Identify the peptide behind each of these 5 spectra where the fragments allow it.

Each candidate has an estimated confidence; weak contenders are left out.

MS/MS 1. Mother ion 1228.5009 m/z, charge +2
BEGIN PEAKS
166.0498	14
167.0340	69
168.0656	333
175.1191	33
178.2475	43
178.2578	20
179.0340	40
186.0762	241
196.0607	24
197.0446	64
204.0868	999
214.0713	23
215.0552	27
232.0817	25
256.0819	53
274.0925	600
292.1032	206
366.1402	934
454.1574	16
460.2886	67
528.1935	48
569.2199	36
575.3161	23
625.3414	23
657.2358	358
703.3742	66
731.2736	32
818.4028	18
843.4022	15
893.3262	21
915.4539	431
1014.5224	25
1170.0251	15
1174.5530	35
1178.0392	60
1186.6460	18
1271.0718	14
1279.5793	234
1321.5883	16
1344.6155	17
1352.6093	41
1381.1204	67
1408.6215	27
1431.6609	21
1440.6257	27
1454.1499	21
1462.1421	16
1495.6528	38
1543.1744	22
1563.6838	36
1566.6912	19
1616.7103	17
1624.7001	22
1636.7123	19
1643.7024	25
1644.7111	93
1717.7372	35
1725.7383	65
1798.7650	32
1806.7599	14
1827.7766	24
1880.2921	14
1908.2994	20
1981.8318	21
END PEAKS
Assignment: C[+57.0215]RGNETALR carrying about 1378 Da of N-glycan of unsettled composition, taking the precursor as the M+1 isotope peak (high, 90%)
What each peak is: 168.0656: HexNAc-2H2O oxonium; 175.1191: y1; 186.0762: HexNAc-H2O oxonium; 204.0868: HexNAc oxonium; 366.1402: HexHexNAc oxonium; 460.2886: y4; 528.1935: Hex2HexNAc oxonium; 703.3742: y6; 1644.7111: Y3; 1806.7599: Y4

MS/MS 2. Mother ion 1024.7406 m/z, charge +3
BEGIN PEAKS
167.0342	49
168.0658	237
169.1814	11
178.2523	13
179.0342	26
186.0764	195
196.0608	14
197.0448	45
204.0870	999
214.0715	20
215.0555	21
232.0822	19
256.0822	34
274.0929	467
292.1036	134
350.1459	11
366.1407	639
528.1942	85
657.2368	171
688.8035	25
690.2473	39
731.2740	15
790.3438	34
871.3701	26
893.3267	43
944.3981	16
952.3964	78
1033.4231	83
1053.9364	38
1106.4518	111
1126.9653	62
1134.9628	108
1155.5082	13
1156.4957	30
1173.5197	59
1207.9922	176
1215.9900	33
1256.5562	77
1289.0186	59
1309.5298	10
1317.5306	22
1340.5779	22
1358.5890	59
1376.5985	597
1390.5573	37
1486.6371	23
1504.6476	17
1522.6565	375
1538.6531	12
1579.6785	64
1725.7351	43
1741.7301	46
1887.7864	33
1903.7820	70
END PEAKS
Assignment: no reliable match

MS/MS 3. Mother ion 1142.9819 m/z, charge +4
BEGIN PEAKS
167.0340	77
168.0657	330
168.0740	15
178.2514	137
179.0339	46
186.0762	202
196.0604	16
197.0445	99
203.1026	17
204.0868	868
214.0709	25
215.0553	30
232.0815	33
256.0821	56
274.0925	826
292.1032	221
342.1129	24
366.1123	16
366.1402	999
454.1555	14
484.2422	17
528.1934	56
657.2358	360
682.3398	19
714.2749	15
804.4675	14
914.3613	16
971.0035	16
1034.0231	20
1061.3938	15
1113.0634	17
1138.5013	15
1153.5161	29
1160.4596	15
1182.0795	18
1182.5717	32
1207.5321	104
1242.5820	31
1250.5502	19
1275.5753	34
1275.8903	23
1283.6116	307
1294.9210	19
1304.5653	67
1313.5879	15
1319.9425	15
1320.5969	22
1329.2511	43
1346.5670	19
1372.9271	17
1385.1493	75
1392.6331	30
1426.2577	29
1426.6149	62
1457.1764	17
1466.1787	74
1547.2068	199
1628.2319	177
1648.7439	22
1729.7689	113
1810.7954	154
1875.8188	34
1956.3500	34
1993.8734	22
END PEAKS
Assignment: LAGKPTHVN[+2204.7724]VSVVM[+15.9949]AEVDGTC[+57.0215]Y as its M+1 isotope (high, 90%)
What each peak is: 168.0657: HexNAc-2H2O oxonium; 186.0762: HexNAc-H2O oxonium; 204.0868: HexNAc oxonium; 274.0925: NeuAc-H2O oxonium; 292.1032: NeuAc oxonium; 342.1129: y2; 366.1402: HexHexNAc oxonium; 528.1934: Hex2HexNAc oxonium; 657.2358: HexHexNAcNeuAc oxonium; 714.2749: y6; 804.4675: b8; 914.3613: y8; 1061.3938: y9; 1160.4596: y10; 1182.0795: Y0^2+; 1182.5717: Y0^2+ M+1; 1283.6116: Y1^2+; 1346.5670: y12; 1385.1493: Y2^2+; 1466.1787: Y3^2+; 1547.2068: Y4^2+; 1628.2319: Y5^2+; 1993.8734: y18

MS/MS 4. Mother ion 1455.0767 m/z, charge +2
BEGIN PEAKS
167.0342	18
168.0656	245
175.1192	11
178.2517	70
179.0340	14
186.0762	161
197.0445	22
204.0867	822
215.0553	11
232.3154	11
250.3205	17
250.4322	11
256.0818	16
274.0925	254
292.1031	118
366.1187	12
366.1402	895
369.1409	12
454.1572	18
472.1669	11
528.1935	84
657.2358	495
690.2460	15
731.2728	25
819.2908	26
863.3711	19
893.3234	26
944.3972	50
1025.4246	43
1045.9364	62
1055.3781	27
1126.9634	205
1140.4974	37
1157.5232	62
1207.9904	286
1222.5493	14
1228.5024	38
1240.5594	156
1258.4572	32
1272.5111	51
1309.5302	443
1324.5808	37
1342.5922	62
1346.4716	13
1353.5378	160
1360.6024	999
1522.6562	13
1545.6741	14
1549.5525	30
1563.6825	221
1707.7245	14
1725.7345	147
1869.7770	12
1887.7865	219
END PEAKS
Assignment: no peptide assigned

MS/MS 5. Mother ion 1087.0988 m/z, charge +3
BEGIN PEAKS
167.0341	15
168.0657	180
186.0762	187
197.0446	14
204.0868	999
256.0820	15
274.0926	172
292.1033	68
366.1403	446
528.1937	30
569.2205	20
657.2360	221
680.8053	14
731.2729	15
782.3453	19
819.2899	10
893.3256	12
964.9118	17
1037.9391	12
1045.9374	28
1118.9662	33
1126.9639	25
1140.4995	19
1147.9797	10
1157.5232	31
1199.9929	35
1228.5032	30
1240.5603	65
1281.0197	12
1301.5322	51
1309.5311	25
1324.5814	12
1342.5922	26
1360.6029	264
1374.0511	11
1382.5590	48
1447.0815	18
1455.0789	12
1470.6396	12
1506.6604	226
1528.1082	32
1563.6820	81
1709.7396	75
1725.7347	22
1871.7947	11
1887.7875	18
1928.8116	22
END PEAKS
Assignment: no confident match

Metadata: Species sampled: Homo sapiens. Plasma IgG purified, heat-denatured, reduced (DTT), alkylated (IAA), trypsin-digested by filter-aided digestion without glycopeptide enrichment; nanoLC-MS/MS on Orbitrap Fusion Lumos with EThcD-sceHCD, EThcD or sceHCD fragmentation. Proteolysis: trypsin. Precursors were fragmented using HCD; instrument: Orbitrap Fusion Lumos.